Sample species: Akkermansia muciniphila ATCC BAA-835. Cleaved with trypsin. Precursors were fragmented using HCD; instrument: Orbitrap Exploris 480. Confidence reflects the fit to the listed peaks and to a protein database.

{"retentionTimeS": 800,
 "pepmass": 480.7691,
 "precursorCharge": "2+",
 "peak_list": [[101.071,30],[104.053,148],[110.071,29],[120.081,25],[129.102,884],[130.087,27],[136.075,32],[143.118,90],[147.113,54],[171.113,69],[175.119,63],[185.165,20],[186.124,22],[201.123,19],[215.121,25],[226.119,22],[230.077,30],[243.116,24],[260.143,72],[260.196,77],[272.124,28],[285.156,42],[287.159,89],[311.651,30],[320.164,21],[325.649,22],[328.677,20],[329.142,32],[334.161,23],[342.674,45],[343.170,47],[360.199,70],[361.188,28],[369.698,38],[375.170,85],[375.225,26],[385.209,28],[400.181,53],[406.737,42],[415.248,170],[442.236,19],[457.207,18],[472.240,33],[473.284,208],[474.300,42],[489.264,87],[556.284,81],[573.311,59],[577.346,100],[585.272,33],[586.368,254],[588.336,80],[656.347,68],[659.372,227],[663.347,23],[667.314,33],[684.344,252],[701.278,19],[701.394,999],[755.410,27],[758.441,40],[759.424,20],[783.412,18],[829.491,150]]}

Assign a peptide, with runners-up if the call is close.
{"MKDIINAR": "confident"}

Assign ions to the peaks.
175.119: y1
360.199: y3
473.284: y4
586.368: y5
701.394: y6
829.491: y7
415.248: y7^2
260.143: b2
375.170: b3
343.170: y3-NH3
406.737: y7-NH3^2
243.116: b2-NH3
104.053: imm(M)
Likely co-fragmented peptide: VARDNQVAVNDLK, charge 3, m/z 481.27; its peaks: y1 147.113, b2 171.113, y2 260.196, y3 375.225, y4 489.264, b5 556.284, y5 588.336, y6 659.372, b6 684.344, y7 758.441, b7 783.412